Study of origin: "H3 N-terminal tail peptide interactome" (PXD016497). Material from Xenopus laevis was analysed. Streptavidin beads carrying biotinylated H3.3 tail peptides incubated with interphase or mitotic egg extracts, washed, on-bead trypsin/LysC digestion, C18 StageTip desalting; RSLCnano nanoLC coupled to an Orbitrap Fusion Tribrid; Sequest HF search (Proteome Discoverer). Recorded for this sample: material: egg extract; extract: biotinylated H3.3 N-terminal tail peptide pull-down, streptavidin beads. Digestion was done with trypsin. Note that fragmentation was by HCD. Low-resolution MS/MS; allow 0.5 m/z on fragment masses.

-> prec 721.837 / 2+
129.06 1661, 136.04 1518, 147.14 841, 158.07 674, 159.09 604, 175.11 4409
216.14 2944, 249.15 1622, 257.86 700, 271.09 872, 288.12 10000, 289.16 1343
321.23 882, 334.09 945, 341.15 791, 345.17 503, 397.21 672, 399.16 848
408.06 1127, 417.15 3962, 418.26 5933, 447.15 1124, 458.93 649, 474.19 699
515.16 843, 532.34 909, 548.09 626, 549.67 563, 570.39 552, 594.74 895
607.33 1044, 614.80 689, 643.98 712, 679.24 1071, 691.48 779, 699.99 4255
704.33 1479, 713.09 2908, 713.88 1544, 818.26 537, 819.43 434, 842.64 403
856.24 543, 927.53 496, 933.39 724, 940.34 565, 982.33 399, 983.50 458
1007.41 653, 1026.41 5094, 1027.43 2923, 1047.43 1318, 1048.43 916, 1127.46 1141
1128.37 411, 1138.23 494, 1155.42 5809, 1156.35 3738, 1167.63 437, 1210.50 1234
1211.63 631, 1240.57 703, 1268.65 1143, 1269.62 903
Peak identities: {"175.11": "y1 +R", "288.12": "y2 +I", "417.15": "y3 +E", "532.34": "y4 +D", "679.24": "y5 +F", "418.26": "y6^2 +R", "216.14": "b2 +TN", "1026.41": "b8", "1155.42": "b9 +E", "1268.65": "b10 +I", "158.07": "y1-17", "271.09": "y2-17", "399.16": "y3-18", "515.16": "y4-17", "818.26": "y6-17", "933.39": "y7-17", "1047.43": "y8-17", "1210.50": "y9-17", "1127.46": "a9", "1240.57": "a10", "713.09": "p-18^2", "136.04": "Y immonium", "1027.43": "b8+i", "1048.43": "y8-17+i", "1156.35": "b9+i", "1211.63": "y9-17+i", "1269.62": "b10+i"}
Proposed peptides:
- TNYNDRFDEIR: very strong, 99%
Formula: C61H91N19O22; Theoretical neutral mass: 1441.6586 Da; Cleavages seen: 7 of 10; Neutral mass: 1441.659 Da; Order not fixed by the main ion series: T1-N2, Y3-D5